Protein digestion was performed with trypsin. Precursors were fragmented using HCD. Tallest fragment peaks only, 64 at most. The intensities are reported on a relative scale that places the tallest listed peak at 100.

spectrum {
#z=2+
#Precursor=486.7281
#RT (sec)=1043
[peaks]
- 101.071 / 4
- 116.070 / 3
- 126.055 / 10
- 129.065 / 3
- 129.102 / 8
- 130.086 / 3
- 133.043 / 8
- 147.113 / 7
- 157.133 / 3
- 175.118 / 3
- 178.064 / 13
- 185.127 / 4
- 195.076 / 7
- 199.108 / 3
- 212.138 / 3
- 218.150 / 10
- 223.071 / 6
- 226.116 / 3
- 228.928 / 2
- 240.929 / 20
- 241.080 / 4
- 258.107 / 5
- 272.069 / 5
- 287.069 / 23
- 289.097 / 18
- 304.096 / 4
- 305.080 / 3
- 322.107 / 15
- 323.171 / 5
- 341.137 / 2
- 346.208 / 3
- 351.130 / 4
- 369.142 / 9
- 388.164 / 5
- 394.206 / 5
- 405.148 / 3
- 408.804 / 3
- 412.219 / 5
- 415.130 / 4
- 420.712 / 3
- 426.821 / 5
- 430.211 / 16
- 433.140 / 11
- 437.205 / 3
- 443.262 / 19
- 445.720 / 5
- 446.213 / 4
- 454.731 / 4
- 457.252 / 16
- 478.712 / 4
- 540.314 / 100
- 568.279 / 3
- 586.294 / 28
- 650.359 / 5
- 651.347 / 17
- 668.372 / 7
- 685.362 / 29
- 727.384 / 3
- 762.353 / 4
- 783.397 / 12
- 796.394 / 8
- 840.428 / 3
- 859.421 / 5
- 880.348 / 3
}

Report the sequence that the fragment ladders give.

For the precursor at m/z 486.7281 in charge state 2+, the neutral mass is 971.442 Da.

y fragments, read from the C-terminus, starting with one water and one proton (19.018):
y1 147.113: +128.095 = K
y2 218.150: +71.037 = A
y3 346.208: +128.058 = Q
y4 443.262: +97.054 = P
y5 540.314: +97.052 = P
y6 668.372: +128.058 = Q
y7 783.397: +115.025 = D
Remainder from the last y ion to MH+: 189.05 = M(+15.99) with the terminal +42.01

b fragments, read from the N-terminus, starting with one proton (1.007):
b(n) 305.080: +304.073 = an unresolved gap
b(n) 433.140: +128.060 = Q

Match: (ac)-M(ox)DQPPQAK, calculated mass 971.438 Da.

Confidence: 99%
Fragment matches: 147.113 is y1, 218.150 is y2, 346.208 is y3, 443.262 is y4, 540.314 is y5, 668.372 is y6, 783.397 is y7, 305.080 is b2, 433.140 is b3, 129.102 is y1-H2O, 130.086 is y1-NH3, 651.347 is y6-NH3, 241.080 is b2-CH4SO, 287.069 is b2-H2O, 369.142 is b3-CH4SO, 415.130 is b3-H2O, 405.148 is a3, 454.731 is parent-CH4SO^2, 323.171 is int QPP, 394.206 is int PPQA, 101.071 is immonium Q